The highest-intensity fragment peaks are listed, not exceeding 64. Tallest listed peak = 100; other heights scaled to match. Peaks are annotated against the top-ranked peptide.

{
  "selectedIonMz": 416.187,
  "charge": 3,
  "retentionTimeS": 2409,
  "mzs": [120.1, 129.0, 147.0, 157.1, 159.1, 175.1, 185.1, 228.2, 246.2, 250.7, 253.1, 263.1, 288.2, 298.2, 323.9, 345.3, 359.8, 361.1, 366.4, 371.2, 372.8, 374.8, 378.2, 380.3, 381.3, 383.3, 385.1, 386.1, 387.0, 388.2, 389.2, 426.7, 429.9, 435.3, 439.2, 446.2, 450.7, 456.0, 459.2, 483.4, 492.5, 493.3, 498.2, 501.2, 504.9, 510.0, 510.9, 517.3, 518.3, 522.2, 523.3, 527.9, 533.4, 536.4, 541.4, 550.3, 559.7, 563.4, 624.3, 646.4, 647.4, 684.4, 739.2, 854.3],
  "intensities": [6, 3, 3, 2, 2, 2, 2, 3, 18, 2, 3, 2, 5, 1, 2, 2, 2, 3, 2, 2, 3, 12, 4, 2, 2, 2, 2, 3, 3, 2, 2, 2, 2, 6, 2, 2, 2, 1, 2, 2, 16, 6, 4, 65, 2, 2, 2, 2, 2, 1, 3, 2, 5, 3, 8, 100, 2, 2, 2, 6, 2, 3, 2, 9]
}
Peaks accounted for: {"147.0": "y1 +K", "246.2": "y2 +V", "498.2": "y4 +HD", "684.4": "y5 +W", "550.3": "y9 2+", "563.4": "b5", "374.8": "b6 2+ +W", "501.2": "b8 2+ +HD", "228.2": "y2-H2O", "541.4": "y9-H2O 2+"}
ID: FN[Deamidated]DNAWHDVK
How sure: favoured
Runners-up: FNDN[Deamidated]AWHDVK [outside chance]
Too few site-determining ions to place the modification firmly.
Observed mass: 1245.539 Da

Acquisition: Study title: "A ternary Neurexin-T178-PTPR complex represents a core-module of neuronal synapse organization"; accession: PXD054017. Organisms in this study: Mus musculus and Rattus norvegicus. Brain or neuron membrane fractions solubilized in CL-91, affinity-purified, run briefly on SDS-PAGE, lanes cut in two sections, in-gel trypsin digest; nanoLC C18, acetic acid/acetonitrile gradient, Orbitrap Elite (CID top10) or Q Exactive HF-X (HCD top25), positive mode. The protease here was trypsin. Method used for fragmentation: CID. Fragment m/z values are accurate only to about 0.5.